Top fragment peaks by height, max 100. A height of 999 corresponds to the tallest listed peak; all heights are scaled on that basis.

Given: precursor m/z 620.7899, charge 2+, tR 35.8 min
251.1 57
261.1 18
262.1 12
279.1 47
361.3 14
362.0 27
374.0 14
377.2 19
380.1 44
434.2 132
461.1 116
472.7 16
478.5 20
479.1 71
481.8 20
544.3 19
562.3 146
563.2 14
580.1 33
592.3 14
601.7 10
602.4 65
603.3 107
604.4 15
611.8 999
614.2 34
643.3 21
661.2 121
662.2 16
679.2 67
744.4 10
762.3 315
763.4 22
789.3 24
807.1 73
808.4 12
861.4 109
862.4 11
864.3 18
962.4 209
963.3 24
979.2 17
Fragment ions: 434.2 y4+, 562.3 y5+ +Q, 661.2 y6+ +V, 762.3 y7+ +T, 861.4 y8+ +V, 962.4 y9+ +T, 481.8 y9++, 279.1 b2+ +DY, 380.1 b3+ +T, 479.1 b4+ +V, 580.1 b5+ +T, 679.2 b6+ +V, 864.3 b8+ +QG, 643.3 y6-H2O+, 362.0 b3-H2O+, 461.1 b4-H2O+, 789.3 b7-H2O+, 251.1 a2+, 611.8 parent-H2O++, 563.2 y5+ isotope, 662.2 y6+ isotope, 763.4 y7+ isotope, 862.4 y8+ isotope, 963.3 y9+ isotope
Top hit: DYTVTVQGDDK [very strong]
Modified residues: none
Theoretical neutral mass: 1239.5619 Da
Precursor mass error: +2.7 ppm
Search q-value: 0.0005
Precursor neutral mass: 1239.565 Da
Order taken from the database: D1-Y2, D9-K11

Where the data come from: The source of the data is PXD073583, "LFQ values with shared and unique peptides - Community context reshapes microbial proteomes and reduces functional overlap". Conditions of this sample: medium: YCFA medium. The enzyme used for digestion was trypsin. Precursors were fragmented using CID. The fragment scans are low resolution (about ±0.5 m/z).